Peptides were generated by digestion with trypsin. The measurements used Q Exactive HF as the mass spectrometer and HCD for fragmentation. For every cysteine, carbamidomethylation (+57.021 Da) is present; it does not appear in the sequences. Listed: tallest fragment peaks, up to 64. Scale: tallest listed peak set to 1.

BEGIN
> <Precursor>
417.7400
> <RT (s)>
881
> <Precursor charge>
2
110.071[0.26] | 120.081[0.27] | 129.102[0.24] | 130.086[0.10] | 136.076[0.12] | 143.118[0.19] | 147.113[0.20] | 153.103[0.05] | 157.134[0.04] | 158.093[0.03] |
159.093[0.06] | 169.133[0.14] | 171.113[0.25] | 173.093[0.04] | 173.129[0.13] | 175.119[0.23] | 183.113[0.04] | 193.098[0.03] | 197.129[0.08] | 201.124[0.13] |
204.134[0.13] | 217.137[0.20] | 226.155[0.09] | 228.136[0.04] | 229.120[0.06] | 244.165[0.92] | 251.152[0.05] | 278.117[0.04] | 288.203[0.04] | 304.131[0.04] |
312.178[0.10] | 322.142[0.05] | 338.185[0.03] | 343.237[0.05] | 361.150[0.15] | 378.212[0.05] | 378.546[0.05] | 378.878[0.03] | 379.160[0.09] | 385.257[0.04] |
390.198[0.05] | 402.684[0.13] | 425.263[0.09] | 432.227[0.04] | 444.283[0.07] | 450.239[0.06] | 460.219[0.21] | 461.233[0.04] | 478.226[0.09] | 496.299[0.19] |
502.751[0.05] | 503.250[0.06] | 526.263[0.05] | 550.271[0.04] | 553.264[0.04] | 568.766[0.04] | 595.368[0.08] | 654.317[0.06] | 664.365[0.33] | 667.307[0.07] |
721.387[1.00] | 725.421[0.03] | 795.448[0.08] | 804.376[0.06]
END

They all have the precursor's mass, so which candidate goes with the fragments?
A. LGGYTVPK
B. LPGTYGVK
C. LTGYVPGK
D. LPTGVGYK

LGGYTVPK, choice A. The b and y ion matches total 8 for A, 2 for B, 3 for C and 2 for D.

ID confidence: 0.99
Labelled peaks: 147.113: y1, 244.165: y2, 343.237: y3, 444.283: y4, 664.365: y6, 721.387: y7, 171.113: b2, 228.136: b3, 129.102: y1-H2O, 130.086: y1-NH3, 226.155: y2-H2O, 153.103: b2-H2O, 143.118: a2, 169.133: int. VP-CO, 173.129: int. TV-CO, 183.113: int. TV-H2O, 197.129: int. VP, 201.124: int. TV, 304.131: int. GYT-H2O, 322.142: int. GYT, 379.160: int. GGYT, 136.076: imm Y